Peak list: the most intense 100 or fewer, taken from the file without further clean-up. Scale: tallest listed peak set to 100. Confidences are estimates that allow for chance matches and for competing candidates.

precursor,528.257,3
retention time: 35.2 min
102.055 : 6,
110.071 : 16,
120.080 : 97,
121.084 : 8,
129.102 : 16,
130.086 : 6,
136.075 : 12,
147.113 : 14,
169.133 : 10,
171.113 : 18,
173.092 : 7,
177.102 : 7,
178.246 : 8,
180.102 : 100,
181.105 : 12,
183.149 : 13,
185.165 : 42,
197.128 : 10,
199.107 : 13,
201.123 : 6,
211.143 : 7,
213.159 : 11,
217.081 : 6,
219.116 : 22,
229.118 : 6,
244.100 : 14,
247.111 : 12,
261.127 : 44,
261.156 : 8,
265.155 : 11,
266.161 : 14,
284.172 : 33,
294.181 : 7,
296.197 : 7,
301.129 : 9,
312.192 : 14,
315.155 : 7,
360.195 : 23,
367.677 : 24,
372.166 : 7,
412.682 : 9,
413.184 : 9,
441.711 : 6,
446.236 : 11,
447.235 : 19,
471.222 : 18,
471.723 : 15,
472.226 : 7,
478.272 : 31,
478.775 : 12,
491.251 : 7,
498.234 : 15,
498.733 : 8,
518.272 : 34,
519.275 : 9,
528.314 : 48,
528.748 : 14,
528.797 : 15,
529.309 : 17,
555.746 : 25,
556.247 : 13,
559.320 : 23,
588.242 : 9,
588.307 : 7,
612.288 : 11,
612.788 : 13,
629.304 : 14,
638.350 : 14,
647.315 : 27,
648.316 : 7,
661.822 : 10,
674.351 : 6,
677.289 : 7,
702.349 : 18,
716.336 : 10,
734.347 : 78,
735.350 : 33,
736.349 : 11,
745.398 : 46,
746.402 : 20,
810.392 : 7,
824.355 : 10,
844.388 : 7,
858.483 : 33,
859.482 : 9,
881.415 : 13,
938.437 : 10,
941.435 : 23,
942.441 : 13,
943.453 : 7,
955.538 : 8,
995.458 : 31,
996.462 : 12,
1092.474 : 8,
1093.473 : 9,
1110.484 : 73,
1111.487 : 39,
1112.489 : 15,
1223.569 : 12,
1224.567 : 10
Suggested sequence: LM[Oxidation]VIDGGFSEAYHK
Posterior probability: 0.99
Molecular formula: C71H107N17O22S | Intensity explained: 61% | Backbone bonds with an ion: 12 of 13 | From protein: Fructose-1,6-bisphosphatase class 3 (fbp, A0A2D3L4N5) | Precursor neutral mass: 1581.749 Da
Annotation: 102.055 = imm. E | 110.071 = imm. H | 120.080 = imm. F | 121.084 = imm. F 13C | 129.102 = y1-H2O+ | 130.086 = y1-NH3+ | 136.075 = imm. Y | 147.113 = y1+ | 185.165 = int. VI-CO | 197.128 = b2-CH4SO+ | 201.123 = int. ID-CO | 213.159 = int. VI | 217.081 = int. SE | 219.116 = int. M[Oxidation]V-CO | 229.118 = int. ID | 247.111 = int. M[Oxidation]V | 261.127 = b2+ | 266.161 = y2-H2O+ | 284.172 = y2+ | 296.197 = b3-CH4SO+ | 301.129 = int. YH | 315.155 = y5-H2O++ | 360.195 = b3+ | 367.677 = y6++ | 372.166 = int. AYH | 447.235 = y3+ | 498.234 = y9++ | 498.733 = y9++ 13C | 518.272 = y4+ | 519.275 = y4+ 13C | 555.746 = y10++ | 556.247 = y10++ 13C | 588.307 = b5+ | 612.288 = y11++ | 612.788 = y11++ 13C | 629.304 = y5-H2O+ | 638.350 = b7-CH4SO+ | 647.315 = y5+ | 648.316 = y5+ 13C | 661.822 = y12++ | 674.351 = a7+ | 702.349 = b7+ | 716.336 = y6-H2O+ | 734.347 = y6+ | 735.350 = y6+ 13C | 736.349 = y6+ 13C2 | 881.415 = y7+ | 938.437 = y8+ | 995.458 = y9+ | 996.462 = y9+ 13C | 1092.474 = y10-H2O+ | 1093.473 = y10-H2O+ 13C | 1110.484 = y10+ | 1111.487 = y10+ 13C | 1112.489 = y10+ 13C2 | 1223.569 = y11+ | 1224.567 = y11+ 13C

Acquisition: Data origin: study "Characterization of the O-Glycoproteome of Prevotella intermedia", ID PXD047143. Material from Prevotella intermedia ATCC 25611 = DSM 20706 was analysed. The sample: strain: ATCC 25611. Cleaved with trypsin. Instrument | Orbitrap Fusion Lumos.